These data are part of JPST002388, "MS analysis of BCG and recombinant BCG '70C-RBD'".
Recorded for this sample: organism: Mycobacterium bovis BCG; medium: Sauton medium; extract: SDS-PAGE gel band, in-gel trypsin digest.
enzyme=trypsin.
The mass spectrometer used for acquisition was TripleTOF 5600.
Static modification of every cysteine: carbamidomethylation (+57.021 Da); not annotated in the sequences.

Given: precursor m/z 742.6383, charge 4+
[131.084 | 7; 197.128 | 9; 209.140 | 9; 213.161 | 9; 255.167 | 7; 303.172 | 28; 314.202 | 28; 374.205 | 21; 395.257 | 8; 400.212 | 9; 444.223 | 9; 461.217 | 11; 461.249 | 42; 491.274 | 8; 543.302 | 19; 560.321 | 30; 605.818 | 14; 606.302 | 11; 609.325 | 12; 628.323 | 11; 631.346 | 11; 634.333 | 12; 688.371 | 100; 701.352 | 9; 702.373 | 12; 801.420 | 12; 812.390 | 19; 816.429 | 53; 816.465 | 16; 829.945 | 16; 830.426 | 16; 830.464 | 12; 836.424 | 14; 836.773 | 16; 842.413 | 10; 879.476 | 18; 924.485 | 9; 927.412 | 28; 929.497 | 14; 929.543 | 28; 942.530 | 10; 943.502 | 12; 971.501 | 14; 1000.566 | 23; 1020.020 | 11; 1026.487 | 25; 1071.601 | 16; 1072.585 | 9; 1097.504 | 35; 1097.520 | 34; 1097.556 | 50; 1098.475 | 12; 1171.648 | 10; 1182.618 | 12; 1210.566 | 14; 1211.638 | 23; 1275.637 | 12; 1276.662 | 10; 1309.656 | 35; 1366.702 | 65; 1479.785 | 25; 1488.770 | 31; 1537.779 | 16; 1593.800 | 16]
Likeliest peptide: TADVRPGDDVAIVGLGGVGM(ox)AALQGAVSAGAR (prob. 99%)
Monoisotopic mass: 2966.5244 Da | Bond coverage: 19 of 31 | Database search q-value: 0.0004 | Order not fixed by the main ion series: T1-D8, G19-M20, S28-A29, G30-R32
Annotation: y8 at 688.37; b14 at 1366.70; y9 at 816.43; y5 at 461.25; b13 at 1309.66; b11 at 1097.52; y17 at 1488.77; y6 at 560.32; b9 at 927.41; y3 at 303.17; b15 at 1479.79; b10 at 1026.49; y11 at 1000.57; b8 at 812.39; y20^2 at 879.48; y19^2 at 829.95; y12 at 1071.60; b17 at 1593.80; b12^2 at 605.82; y14 at 1275.64; y18^2 at 801.42; y7 at 631.35; b22^2 at 1020.02; internal-IV at 213.16; y9-NH3^2 at 400.21; y5-NH3 at 444.22